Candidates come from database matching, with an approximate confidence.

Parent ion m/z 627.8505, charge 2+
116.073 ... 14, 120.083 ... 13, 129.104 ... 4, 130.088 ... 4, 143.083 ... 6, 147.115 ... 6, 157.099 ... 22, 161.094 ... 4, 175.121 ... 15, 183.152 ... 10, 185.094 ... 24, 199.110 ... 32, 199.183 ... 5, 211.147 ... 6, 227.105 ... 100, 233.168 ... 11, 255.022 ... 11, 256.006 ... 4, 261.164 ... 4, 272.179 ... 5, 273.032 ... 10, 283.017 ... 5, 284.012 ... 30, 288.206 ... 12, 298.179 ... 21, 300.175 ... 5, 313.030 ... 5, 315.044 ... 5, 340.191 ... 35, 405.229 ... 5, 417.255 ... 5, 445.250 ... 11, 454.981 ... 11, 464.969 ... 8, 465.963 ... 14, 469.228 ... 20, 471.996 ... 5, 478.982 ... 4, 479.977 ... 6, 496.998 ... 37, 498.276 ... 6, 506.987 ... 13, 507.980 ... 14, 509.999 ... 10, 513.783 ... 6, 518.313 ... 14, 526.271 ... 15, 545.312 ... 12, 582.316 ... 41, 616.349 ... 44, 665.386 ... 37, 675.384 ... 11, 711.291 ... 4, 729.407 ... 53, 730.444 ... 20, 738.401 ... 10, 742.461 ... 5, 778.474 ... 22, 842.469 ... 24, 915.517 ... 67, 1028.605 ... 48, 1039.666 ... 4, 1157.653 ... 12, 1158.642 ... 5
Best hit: PEIWIAQELR, probability 99%
Molecular formula: C58H91N15O16
Monoisotopic mass: 1253.6768 Da
Error: +7.7 ppm
What each peak is: 175.121 = y1, 288.206 = y2, 417.255 = y3, 545.312 = y4, 616.349 = y5, 915.517 = y7, 1028.605 = y8, 1157.653 = y9, 227.105 = b2, 340.191 = b3, 526.271 = b4, 199.110 = a2, 498.276 = a4

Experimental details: Source species: Homo sapiens. Proteins were proteolysed with trypsin. Precursors were fragmented using HCD.